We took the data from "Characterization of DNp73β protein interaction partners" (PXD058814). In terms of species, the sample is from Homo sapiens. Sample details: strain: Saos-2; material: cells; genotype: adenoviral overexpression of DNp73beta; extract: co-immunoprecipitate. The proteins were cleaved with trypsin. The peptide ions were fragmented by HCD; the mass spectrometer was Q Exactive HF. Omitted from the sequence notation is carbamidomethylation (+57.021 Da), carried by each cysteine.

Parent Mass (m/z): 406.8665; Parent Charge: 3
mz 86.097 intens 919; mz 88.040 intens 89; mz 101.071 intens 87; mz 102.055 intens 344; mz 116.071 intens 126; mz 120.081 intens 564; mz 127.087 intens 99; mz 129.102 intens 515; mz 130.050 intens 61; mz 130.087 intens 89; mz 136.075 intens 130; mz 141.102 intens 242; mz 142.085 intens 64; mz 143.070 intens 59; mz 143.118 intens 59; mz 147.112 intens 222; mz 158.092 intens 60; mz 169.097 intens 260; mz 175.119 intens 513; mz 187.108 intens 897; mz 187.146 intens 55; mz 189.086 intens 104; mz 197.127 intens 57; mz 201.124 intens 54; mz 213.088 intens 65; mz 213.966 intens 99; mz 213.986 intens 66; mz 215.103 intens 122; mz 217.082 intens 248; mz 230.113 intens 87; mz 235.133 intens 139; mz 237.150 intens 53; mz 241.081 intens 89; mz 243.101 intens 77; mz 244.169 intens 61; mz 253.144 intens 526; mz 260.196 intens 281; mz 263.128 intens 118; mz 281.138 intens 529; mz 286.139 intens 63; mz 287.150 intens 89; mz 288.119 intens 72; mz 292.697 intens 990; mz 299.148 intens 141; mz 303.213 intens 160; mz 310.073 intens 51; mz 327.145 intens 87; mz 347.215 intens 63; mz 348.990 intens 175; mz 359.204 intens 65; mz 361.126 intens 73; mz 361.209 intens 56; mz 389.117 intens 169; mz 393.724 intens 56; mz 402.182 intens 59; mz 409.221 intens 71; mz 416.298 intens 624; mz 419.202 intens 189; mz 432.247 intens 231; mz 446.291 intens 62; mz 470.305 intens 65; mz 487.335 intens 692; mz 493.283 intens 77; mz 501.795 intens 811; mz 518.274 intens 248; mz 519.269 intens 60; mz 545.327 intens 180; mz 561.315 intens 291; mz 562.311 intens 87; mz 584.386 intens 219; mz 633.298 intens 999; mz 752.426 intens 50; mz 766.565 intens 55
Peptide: SEAQEEIGDLK (confidence 0.99)
Modified residues: none
Molecular formula: C50H83N13O22
Mass error: +0.1 ppm
Intensity explained: 22%
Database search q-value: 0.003
Protein match: Cytospin-A (SPECC1L, Q69YQ0)
Residues: 765-775
Organism: Homo sapiens
Precursor neutral mass: 1217.578 Da
Order not fixed by the main ion series: S1-E2, Q4-E6, G8-D9
Peak annotations: 86.097 (imm. L/I), 88.040 (imm. D), 101.071 (imm. Q), 102.055 (imm. E), 129.102 (y1-H2O+), 130.087 (y1-NH3+), 147.112 (y1+), 189.086 (a2+), 217.082 (b2+), 260.196 (y2+), 288.119 (b3+), 432.247 (y4+), 545.327 (y5+)
Probable second peptide in the scan: DVFRDPALKR/3 at m/z 406.23, with 175.119 (y1+), 215.103 (b2+), 303.213 (y2+), 416.298 (y3+), 487.335 (y4+), 518.274 (b4+), 584.386 (y5+), 633.298 (b5+)